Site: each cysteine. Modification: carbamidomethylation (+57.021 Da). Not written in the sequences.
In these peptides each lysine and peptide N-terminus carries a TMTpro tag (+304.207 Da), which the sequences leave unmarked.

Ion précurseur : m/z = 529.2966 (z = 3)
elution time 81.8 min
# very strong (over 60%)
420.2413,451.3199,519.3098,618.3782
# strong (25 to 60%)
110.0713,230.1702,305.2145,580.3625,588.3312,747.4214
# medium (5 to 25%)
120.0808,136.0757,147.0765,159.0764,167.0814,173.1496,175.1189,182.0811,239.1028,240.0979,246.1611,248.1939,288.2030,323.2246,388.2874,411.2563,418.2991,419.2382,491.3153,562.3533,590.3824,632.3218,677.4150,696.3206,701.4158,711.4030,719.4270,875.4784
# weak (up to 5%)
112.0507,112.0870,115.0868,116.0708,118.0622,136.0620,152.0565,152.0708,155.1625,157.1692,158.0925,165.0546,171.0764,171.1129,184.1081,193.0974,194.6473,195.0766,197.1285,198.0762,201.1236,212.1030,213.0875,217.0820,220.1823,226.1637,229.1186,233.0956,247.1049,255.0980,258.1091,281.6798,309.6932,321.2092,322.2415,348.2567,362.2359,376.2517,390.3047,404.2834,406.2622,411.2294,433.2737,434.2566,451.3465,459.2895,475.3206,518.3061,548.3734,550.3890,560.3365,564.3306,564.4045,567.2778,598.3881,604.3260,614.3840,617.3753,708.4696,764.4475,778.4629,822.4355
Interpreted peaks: int VE-CO (201.1236), y1²⁺ (226.1637), int VE (229.1186), int EQ-H2O (240.0979), int EQ (258.1091), y2-H2O²⁺ (281.6798), tag ion (305.2145), y4-H2O²⁺ (411.2294), b1 (420.2413), y1 (451.3199), a2 (491.3153), b2 (519.3098), y2-H2O (562.3533), y2 (580.3625), a3 (590.3824), b3 (618.3782), y3 (711.4030), a4 (719.4270), b4 (747.4214), y4-NH3 (822.4355), b5 (875.4784)
Candidates:
1. DVVEQMEK (99%)
Modified residues: only the fixed ones
Theoretical neutral mass: 1584.8678 Da
Precursor mass error: +0.1 ppm
Matched intensity: 52%
Bond coverage: 7 of 7
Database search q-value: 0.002
Source protein: Kinectin (KTN1, Q86UP2)
Taxon: Homo sapiens

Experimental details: Sample origin: Homo sapiens. The digestion used trypsin. For these measurements the instrument was Orbitrap Exploris 480 and fragmentation was done by HCD.